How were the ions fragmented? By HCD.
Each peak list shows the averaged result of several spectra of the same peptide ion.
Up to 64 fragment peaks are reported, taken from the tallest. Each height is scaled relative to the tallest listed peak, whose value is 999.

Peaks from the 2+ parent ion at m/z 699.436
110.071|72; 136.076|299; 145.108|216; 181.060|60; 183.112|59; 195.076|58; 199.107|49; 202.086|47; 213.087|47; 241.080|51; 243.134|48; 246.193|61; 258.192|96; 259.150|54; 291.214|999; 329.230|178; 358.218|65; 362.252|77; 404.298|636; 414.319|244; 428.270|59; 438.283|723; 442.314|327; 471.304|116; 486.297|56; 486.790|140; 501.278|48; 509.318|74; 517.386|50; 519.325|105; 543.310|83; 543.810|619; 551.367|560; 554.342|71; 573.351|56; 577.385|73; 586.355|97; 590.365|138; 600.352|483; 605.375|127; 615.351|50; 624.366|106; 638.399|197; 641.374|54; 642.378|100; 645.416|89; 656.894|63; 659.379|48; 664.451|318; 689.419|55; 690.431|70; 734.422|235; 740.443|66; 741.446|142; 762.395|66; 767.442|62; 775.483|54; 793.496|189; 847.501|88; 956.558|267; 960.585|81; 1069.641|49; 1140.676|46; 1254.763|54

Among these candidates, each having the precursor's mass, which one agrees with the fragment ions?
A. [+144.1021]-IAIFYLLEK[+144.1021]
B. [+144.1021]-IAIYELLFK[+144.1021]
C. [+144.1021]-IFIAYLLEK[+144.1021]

(B)
A count of matched b and y ions gives 7 for A, 15 for B and 3 for C.

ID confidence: 0.99
Labelled peaks:
  291.21 y1
  438.28 y2
  551.37 y3
  664.45 y4
  793.50 y5
  956.56 y6
  1069.64 y7
  1140.68 y8
  258.19 b1
  329.23 b2
  442.31 b3
  605.38 b4
  734.42 b5
  847.50 b6
  960.59 b7
  775.48 y5-H2O
  414.32 a3
  577.39 a4
  690.43 precursor-H2O^2+
  243.13 int. EL
  136.08 imm Y
  145.11 tag ion